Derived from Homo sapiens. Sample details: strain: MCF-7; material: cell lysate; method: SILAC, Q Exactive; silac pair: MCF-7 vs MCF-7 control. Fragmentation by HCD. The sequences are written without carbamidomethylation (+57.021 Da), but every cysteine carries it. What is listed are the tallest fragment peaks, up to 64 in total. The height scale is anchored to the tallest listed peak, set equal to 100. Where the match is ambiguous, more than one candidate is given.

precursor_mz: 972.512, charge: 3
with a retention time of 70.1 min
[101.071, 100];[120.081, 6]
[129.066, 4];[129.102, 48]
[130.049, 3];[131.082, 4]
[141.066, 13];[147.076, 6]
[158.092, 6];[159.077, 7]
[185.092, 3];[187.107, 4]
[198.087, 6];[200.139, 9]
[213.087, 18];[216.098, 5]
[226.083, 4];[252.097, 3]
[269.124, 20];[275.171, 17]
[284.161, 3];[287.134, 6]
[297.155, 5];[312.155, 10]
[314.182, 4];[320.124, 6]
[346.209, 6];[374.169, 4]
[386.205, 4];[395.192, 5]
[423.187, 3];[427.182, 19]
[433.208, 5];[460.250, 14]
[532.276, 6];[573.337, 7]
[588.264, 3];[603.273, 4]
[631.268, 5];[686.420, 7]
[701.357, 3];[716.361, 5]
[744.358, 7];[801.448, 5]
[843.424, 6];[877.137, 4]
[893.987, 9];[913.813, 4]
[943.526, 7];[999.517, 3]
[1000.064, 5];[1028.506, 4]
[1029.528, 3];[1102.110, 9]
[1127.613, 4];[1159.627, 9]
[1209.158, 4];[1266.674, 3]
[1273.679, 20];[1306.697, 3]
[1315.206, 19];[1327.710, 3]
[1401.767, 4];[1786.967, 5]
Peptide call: ASQPDVDGFLVGGASLKPEFVDIINAKQ (very strong)
Modifications: none
Calculated mass: 2914.5076 Da
Bond coverage: 18 of 27
From protein: Triosephosphate isomerase (TPI1, P60174)
Protein positions: 222-249
Taxon: Homo sapiens
Neutral mass: 2914.514 Da
Annotation: 147.076 [y1], 275.171 [y2], 346.209 [y3], 460.250 [y4], 573.337 [y5], 686.420 [y6], 801.448 [y7], 1273.679 [y11], 1401.767 [y12], 1786.967 [y17], 893.987 [y17++], 943.526 [y18++], 1000.064 [y19++], 1102.110 [y21++], 1159.627 [y22++], 1209.158 [y23++], 1266.674 [y24++], 1315.206 [y25++], 877.137 [y25+++], 159.077 [b2], 287.134 [b3], 129.066 [y1-H2O], 130.049 [y1-NH3], 1306.697 [y25-NH3++], 141.066 [b2-H2O], 269.124 [b3-H2O], 131.082 [a2], 198.087 [internal-GAS-H2O], 216.098 [internal-GAS], 312.155 [internal-PDV], 314.182 [internal-NAK], 320.124 [internal-DGF], 374.169 [internal-PEF], 427.182 [internal-PDVD], 433.208 [internal-DGFL], 588.264 [internal-PEFVD], 631.268 [internal-PDVDGF], 101.071 [imm Q], 120.081 [imm F]